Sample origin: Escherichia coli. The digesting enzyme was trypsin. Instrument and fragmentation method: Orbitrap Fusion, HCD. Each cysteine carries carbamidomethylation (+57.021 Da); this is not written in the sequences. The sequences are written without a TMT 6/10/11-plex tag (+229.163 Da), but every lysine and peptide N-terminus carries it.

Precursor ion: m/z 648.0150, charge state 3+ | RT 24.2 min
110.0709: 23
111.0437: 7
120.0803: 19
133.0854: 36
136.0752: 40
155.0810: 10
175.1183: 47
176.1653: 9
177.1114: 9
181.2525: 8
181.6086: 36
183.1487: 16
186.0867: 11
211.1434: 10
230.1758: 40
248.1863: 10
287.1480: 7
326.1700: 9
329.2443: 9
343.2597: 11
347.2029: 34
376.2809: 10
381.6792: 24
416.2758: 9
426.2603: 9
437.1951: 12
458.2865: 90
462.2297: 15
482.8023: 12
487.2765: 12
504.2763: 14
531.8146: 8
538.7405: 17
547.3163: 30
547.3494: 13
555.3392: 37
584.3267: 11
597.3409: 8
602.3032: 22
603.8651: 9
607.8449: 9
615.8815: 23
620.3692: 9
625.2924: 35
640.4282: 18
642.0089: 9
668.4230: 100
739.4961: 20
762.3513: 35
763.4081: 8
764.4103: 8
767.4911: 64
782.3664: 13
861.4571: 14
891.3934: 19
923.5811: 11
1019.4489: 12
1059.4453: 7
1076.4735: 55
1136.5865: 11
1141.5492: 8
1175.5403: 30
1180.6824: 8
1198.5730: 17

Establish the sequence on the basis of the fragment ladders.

The precursor, m/z 648.0150 with charge state 3+, has neutral mass 1941.023 Da.

Reading from the C-terminal end, the y series starts at water plus a proton (19.018):
y1 175.1183: +156.1005 = R
y3 347.2029: +172.0846 = a mass that would fit A + T
y4 462.2297: +115.0268 = D
y5 625.2924: +163.0627 = Y
y6 762.3513: +137.0589 = H
y7 891.3934: +129.0421 = E
y8 1019.4489: +128.0555 = Q
y9 1076.4735: +57.0246 = G
y10 1175.5403: +99.0668 = V
Step from the last y ion to MH+: 766.49 = a gap, left open

b ladder as read from the N-terminus, with a proton (1.007) as the base:
b? 555.3392: +554.3319 = a gap, left open
b? 668.4230: +113.0838 = L/I
b? 767.4911: +99.0681 = V
b? 923.5811: +156.0900 = a mass that would fit R, or G + V
b? 1180.6824: +257.1013 = a mass that would fit A + W, or C(+57.02) + P, or E + Q

So far the sequence reads <gap 554.3319>LVVGQEHYD<gap 172.0846>R, with masses in place of the unread parts. L stands for leucine or isoleucine, which have the same mass.

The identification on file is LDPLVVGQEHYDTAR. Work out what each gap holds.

Gap 554.3319 -> (tmt)-LDP (554.327)
Gap 172.0846 -> TA (172.085)
The peptide's calculated mass is 1941.016 Da.

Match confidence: 99%
Peak assignments: 110.0709 (immonium H); 136.0752 (immonium Y); 175.1183 (y1); 183.1487 (int PL-28); 186.0867 (int GQ); 211.1434 (int PL); 326.1700 (int DPL); 347.2029 (y3); 381.6792 (y6(2+)); 437.1951 (y7-18(2+)); 462.2297 (y4); 538.7405 (y9(2+)); 555.3392 (b3); 625.2924 (y5); 642.0089 (p-18(3+)); 668.4230 (b4); 762.3513 (y6); 767.4911 (b5); 891.3934 (y7); 923.5811 (b7); 1019.4489 (y8); 1059.4453 (y9-17); 1076.4735 (y9); 1175.5403 (y10); 1180.6824 (b9)